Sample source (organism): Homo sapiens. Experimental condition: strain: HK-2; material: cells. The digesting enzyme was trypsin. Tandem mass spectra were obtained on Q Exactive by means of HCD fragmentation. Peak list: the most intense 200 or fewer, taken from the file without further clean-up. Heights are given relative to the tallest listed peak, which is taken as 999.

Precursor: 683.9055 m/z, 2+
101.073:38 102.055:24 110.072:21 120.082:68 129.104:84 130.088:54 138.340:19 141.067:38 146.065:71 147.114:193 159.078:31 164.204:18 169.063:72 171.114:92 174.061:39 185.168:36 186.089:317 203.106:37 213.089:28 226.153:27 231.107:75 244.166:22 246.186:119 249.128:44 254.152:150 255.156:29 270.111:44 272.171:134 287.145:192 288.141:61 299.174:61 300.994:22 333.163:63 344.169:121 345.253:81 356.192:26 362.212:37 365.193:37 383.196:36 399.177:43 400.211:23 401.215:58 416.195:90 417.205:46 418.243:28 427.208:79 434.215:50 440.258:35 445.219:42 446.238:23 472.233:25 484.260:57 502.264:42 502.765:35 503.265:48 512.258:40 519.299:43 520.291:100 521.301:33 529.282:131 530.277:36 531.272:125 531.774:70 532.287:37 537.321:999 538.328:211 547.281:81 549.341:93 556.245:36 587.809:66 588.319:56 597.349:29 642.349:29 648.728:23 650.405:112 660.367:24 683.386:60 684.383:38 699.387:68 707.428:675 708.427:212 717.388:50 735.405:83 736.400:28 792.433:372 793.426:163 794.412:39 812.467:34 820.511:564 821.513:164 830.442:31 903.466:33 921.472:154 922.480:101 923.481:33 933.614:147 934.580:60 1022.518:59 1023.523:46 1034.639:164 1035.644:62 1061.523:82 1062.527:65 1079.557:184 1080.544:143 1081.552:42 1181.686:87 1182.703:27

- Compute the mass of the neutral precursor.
  In daltons, 1365.796, from (m/z − 1.00728) × 2.

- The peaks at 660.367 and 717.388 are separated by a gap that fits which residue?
  The gap equals 57.021 and corresponds to glycine (G), which has a residue mass of 57.021.

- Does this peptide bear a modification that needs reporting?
  No, there is none to report.

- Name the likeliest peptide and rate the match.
  GQFTLIGIPPAPR - almost certain, 99%

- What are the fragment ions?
  - 120.082: immonium F
- 169.063: b2-NH3+
- 171.114: IG internal
- 186.089: b2+
- 272.171: y2+
- 416.195: b4-H2O+
- 440.258: y4+
- 520.291: y5-NH3+
- 529.282: b5-H2O+
- 537.321: y5+
- 538.328: y5+ M+1
- 547.281: b5+
- 642.349: b6-H2O+
- 650.405: y6+
- 660.367: b6+
- 699.387: b7-H2O+
- 707.428: y7+
- 708.427: y7+ M+1
- 717.388: b7+
- 812.467: b8-H2O+
- 820.511: y8+
- 821.513: y8+ M+1
- 1034.639: y10+
- 1035.644: y10+ M+1
- 1181.686: y11+

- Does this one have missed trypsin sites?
  None present.

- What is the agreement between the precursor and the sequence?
  The deviation from the calculated m/z of 683.8957 is +14.3 ppm.

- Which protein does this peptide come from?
  Stress-70 protein, mitochondrial (HSPA9, P38646), residues 501 to 513.